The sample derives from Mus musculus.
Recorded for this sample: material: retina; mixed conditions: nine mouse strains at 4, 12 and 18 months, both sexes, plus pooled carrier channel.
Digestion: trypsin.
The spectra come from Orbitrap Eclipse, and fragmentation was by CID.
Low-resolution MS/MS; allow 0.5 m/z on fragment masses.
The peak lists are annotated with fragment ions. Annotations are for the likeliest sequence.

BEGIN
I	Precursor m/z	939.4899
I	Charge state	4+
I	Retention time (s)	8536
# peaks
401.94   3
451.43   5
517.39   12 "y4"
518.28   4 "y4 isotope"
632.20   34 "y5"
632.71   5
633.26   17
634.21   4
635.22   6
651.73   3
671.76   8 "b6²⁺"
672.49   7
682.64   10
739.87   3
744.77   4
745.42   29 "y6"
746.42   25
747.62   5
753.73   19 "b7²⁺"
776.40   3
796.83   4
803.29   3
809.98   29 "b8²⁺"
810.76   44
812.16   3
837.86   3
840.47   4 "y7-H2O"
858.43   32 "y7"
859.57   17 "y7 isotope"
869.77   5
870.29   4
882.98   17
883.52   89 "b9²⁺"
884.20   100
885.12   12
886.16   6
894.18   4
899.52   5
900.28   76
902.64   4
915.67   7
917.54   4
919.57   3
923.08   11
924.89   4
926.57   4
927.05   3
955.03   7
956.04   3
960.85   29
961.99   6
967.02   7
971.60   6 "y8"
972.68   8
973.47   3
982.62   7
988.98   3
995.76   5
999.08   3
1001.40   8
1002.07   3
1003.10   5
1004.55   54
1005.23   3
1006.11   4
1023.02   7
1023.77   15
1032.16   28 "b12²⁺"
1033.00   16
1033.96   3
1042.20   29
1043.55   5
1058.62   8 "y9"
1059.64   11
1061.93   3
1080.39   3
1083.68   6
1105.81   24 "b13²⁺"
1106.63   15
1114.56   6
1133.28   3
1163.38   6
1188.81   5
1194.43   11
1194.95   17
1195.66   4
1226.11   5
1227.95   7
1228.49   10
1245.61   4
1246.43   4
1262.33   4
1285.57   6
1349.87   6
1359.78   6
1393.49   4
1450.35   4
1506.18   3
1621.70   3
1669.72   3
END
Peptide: [TMTpro]-DVDK[TMTpro]EFYLFPTVFDENESLLLDDNIR
Match probability: 0.99
Mods: a TMTpro tag on the N-terminus and a TMTpro tag on K4; Monoisotopic mass: 3753.9275 Da; Error: +0.8 ppm; Explained intensity: 30%; Bonds covered: 12 of 25; Protein match: Ceruloplasmin (Cp, Q61147); Residues: 568-593; Organism: Mus musculus